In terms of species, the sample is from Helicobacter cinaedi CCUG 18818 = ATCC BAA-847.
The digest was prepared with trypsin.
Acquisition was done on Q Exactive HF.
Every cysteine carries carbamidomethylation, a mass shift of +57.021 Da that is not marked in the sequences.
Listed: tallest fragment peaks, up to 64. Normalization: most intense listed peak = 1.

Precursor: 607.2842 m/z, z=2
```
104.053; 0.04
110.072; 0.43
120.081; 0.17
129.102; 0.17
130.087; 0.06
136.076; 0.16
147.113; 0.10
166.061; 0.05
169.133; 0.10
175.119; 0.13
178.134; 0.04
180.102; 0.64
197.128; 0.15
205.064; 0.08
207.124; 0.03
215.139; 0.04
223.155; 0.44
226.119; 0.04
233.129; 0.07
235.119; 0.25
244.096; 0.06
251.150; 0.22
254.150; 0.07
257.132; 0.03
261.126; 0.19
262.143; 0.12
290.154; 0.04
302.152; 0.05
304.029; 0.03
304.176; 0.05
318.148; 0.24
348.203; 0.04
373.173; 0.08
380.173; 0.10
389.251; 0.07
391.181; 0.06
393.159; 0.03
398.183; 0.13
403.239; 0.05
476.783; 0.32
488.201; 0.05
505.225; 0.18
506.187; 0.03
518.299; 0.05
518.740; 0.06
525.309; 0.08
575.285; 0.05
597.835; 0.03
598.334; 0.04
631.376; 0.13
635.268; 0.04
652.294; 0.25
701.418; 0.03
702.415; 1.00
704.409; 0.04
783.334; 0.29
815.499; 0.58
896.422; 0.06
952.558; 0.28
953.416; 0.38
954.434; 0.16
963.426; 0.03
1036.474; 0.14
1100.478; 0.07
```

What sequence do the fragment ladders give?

Charge 2+ and m/z 607.2842 put the neutral mass of the precursor at 1212.554 Da.

The y series is read from the C-terminus and starts from water plus a proton (19.018):
y1 147.113: +128.095 = K
y2 262.143: +115.030 = D
y3 391.181: +129.038 = E
y4 505.225: +114.044 = N
y5 652.294: +147.069 = F
y6 783.334: +131.040 = M
y7 896.422: +113.088 = L/I
y9 1100.478: +204.056 = a gap, perhaps G + M(+15.99)
The whole peptide (MH+) lies 113.08 above the last y ion, matching L/I

b-ion series, N-terminus onward, starting at 1.007 (a proton):
b2 261.126: +260.119 = a gap, perhaps L/I + M(+15.99), or P + Y
b3 318.148: +57.022 = G

b 261.126 plus y 1100.478 differs from the neutral mass plus two protons by 147.04 = M(+15.99)

The matched peptide is IM[Oxidation]GLMFNEDK, calculated mass 1212.552 Da. The steps do not tell L from I, so the letters chosen there are not shown by the ladders.

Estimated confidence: 0.99
Fragment ions:
ion	m/z
y6	783.334
y5	652.294
b3	318.148
b2	261.126
y4	505.225
immonium F	120.081
y1-H2O	129.102
b2-CH4SO	197.128
y9-CH4SO	1036.474
y2	262.143
y1	147.113
y3-H2O	373.173
a2	233.129
b3-CH4SO	254.150
y9	1100.478
y7	896.422
y1-NH3	130.087
y3	391.181
y4-NH3	488.201
precursor-CH4SO++	575.285
int(GLM)	302.152
immonium M	104.053
a3	290.154
y5-NH3	635.268
int(MFN)	393.159
int(FNED)	506.187